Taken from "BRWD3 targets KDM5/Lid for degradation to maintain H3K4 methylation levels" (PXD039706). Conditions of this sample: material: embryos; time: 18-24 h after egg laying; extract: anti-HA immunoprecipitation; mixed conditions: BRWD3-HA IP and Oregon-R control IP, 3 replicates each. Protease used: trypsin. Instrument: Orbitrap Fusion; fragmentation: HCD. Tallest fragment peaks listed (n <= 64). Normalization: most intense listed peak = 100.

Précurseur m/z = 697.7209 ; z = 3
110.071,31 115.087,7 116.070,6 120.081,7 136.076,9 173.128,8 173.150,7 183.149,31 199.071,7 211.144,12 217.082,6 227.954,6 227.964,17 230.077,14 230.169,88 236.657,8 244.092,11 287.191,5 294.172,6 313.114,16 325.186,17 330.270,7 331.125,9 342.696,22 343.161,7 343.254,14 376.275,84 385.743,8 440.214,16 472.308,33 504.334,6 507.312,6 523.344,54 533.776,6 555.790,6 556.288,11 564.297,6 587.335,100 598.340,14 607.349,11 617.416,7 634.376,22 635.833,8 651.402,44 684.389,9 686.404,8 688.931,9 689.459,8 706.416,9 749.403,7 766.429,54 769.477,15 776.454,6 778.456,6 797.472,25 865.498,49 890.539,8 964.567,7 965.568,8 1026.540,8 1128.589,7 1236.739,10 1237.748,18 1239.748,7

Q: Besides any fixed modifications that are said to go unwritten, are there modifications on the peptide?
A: Yes, as follows: a TMT 6/10/11-plex tag on K2 and a TMT 6/10/11-plex tag on K14.

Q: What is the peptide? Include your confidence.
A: NK[TMT6plex]DPLNDTVVDQFK[TMT6plex] - very high

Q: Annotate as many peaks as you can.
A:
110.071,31[unknown] 115.087,7[unknown] 116.070,6[unknown] 120.081,7[immonium F] 136.076,9[unknown] 173.128,8[unknown] 173.150,7[unknown] 183.149,31[internal-PL-CO] 199.071,7[internal-DT-H2O] 211.144,12[internal-PL] 217.082,6[internal-DT] 227.954,6[unknown] 227.964,17[unknown] 230.077,14[internal-ND] 230.169,88[cleaved tag] 236.657,8[b2++] 244.092,11[internal-DQ] 287.191,5[unknown] 294.172,6[b3++] 313.114,16[internal-NDT-H2O] 325.186,17[internal-PLN] 330.270,7[unknown] 331.125,9[internal-NDT] 342.696,22[b4++] 343.161,7[internal-LND] 343.254,14[unknown] 376.275,84[y1] 385.743,8[unknown] 440.214,16[internal-DPLN] 472.308,33[b2] 504.334,6[unknown] 507.312,6[unknown] 523.344,54[y2] 533.776,6[unknown] 555.790,6[b8-NH3++] 556.288,11[unknown] 564.297,6[b8++] 587.335,100[b3] 598.340,14[unknown] 607.349,11[unknown] 617.416,7[unknown] 634.376,22[y3-NH3] 635.833,8[unknown] 651.402,44[y3] 684.389,9[b4] 686.404,8[unknown] 688.931,9[unknown] 689.459,8[unknown] 706.416,9[unknown] 749.403,7[y4-NH3] 766.429,54[y4] 769.477,15[a5] 776.454,6[unknown] 778.456,6[unknown] 797.472,25[b5] 865.498,49[y5] 890.539,8[unknown] 964.567,7[y6] 965.568,8[y6 isotope] 1026.540,8[b7] 1128.589,7[unknown] 1236.739,10[unknown] 1237.748,18[unknown] 1239.748,7[unknown]

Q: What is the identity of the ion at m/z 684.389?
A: The peak at m/z 684.389 is the ion b4, which here means the first 4 residues (NKDP), charge 1+.

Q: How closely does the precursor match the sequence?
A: Against the calculated m/z of 697.7211, the error is -0.2 ppm.

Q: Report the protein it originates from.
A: Myosin heavy chain, muscle (Mhc, P05661), residues 597 to 610 (shared; other genes: 2).

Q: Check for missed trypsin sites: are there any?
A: Missed cleavages: 1; C-terminal to K2.